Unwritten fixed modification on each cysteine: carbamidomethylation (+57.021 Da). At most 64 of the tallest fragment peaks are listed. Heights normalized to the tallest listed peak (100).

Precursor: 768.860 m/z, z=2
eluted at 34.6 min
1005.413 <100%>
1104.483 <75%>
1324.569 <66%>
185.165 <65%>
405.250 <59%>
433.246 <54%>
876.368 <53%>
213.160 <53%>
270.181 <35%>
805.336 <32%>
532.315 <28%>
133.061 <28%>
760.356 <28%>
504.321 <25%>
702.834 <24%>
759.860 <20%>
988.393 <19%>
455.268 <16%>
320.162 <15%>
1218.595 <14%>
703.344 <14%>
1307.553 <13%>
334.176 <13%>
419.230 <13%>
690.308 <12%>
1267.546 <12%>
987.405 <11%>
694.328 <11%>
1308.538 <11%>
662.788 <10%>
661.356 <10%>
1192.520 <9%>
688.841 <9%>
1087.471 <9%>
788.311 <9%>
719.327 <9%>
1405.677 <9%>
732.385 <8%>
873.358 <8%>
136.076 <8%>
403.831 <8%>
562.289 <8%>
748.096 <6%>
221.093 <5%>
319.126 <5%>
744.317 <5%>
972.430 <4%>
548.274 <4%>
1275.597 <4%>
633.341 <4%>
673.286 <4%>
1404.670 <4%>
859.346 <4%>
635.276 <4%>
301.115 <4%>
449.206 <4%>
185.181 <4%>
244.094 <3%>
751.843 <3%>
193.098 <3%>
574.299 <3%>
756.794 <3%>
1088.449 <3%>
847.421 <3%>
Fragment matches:
y1 +N	133.06
y3 +GE	319.13
y6 +KEN	690.31
y7 +D	805.34
y8 +A	876.37
y9 +E	1005.41
y10 +V	1104.48
y11 +Y	1267.55
y12 +G	1324.57
y12^2+	662.79
y13^2+ +L	719.33
b2 +VL	213.16
b3 +G	270.18
b4 +Y	433.25
b5 +V	532.32
b6 +E	661.36
b8 +AD	847.42
b11 +KEN	1218.60
b13 +GE	1404.67
b13^2+	702.83
y2-H2O	244.09
y3-H2O	301.12
y6-NH3	673.29
y7-NH3	788.31
y8-NH3	859.35
y9-H2O	987.41
y9-NH3	988.39
y12-NH3	1307.55
b13-NH3^2+	694.33
a2	185.17
a4	405.25
a5	504.32
p-H2O^2+	759.86
p-NH3^2+	760.36
int. GY-CO	193.10
int. GY	221.09
int. GYV	320.16
int. LGY	334.18
int. GYVE	449.21
immonium Y	136.08
First choice: VLGYVEADKENGEN
ID confidence: fairly high, 90%
Mods: none | Chemical formula: C65H101N17O26 | Theoretical neutral mass: 1535.7104 Da | Cleavages seen: 10 of 13 | Species: Homo sapiens | Order taken from the database: K9-N11, G12-E13

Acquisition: The sample was sourced from Homo sapiens. Fragmentation by HCD.